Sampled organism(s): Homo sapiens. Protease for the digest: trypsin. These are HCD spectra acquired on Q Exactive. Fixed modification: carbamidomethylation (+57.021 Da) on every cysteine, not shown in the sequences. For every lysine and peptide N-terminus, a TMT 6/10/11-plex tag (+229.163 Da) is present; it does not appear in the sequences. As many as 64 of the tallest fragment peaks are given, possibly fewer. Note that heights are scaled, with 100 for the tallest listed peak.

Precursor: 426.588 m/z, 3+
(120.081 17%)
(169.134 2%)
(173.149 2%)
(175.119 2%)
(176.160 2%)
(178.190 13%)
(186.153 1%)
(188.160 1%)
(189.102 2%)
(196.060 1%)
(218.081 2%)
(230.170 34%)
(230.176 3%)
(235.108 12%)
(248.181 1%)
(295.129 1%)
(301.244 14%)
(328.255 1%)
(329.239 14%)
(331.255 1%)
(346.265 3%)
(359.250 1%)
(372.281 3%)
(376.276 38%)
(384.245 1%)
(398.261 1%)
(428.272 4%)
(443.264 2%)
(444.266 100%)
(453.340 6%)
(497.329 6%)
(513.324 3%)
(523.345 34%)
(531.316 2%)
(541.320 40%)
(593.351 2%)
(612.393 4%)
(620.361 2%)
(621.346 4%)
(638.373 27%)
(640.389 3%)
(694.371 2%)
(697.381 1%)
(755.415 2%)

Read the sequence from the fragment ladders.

The uncharged mass of the precursor at m/z 426.588 (3+) is 1276.742 Da.

y-ion series, C-terminus onward, starting at 19.018 (water plus a proton):
y1 376.276: +357.258 = K(+229.16)
y2 523.345: +147.069 = F
y3 638.373: +115.028 = a gap consistent with D
Difference between MH+ and the last y ion: 639.38 = an unread stretch

The b ladder begins at 1.007 (a proton) and is read from the N-terminus:
b1 329.239: +328.232 = V with the terminal +229.16
b2 444.266: +115.027 = D
b3 541.320: +97.054 = P
b4 640.389: +99.069 = V
b5 755.415: +115.026 = a gap consistent with D
Subtract the last b ion from the whole peptide (MH+, less water): 504.32 = possibly F + K(+229.16)

From these steps alone: VDPV<gap 115.026>FK.

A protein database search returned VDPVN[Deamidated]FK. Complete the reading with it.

N[Deamidated] weighs 115.027, for the gap of 115.026.
The peptide's calculated mass is 1276.743 Da.

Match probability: 0.99
Assigned peaks: imm F = 120.081 | whole tag = 230.170 | a1 = 301.244 | b1 = 329.239 | y1-17 = 359.250 | y1 = 376.276 | b2 = 444.266 | a3 = 513.324 | y2 = 523.345 | b3 = 541.320 | a4 = 612.393 | y3-18 = 620.361 | y3-17 = 621.346 | y3 = 638.373 | b4 = 640.389 | b5 = 755.415